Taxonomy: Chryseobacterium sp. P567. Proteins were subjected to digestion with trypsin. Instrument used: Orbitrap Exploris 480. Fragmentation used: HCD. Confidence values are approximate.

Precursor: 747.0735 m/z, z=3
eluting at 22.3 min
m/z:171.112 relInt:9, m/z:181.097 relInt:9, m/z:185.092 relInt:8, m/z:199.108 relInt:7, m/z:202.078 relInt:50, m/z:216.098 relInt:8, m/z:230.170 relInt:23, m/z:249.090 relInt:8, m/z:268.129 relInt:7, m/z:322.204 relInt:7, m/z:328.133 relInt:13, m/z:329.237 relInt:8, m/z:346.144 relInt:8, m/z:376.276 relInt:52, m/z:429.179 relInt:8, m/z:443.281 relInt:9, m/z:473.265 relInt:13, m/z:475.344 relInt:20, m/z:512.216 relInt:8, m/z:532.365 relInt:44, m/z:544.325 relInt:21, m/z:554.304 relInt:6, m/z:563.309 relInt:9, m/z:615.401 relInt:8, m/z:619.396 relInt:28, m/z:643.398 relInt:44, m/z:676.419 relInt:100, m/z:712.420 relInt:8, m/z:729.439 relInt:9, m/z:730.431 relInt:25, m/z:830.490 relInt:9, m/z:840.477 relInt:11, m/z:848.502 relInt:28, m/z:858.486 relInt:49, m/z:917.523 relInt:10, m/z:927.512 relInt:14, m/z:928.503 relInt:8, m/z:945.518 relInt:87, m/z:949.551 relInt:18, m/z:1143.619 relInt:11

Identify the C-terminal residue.
That is lysine (K).

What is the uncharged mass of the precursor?
2238.199 Da, which is the difference m/z − 1.00728 multiplied by 3.

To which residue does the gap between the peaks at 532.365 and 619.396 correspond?
The gap equals 87.031 and corresponds to serine (S), which has a residue mass of 87.032.

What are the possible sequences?
* [TMT6plex]-VNTVSQSPTM[Oxidation]TTAGSGVK[TMT6plex] [0.99]

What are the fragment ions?
376.276 (y1), 475.344 (y2), 532.365 (y3), 619.396 (y4), 676.419 (y5), 848.502 (y7), 949.551 (y8), 329.237 (b1), 443.281 (b2), 544.325 (b3), 643.398 (b4), 730.431 (b5), 858.486 (b6), 945.518 (b7), 1143.619 (b9), 729.439 (y6-H2O), 830.490 (y7-H2O), 712.420 (b5-H2O), 840.477 (b6-H2O), 927.512 (b7-H2O), 615.401 (a4), 917.523 (a7), 171.112 (internal PT-CO), 181.097 (internal PT-H2O), 185.092 (internal SP), 199.108 (internal PT), 216.098 (internal NT), 249.090 (internal TM[Oxidation]), 328.133 (internal PTM[Oxidation]-H2O), 346.144 (internal PTM[Oxidation]), 230.170 (cleaved tag)

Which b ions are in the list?
b1, b2, b3, b4, b5, b6, b7 and b9.

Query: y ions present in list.
y1, y2, y3, y4, y5, y7 and y8.

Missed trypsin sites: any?
None present.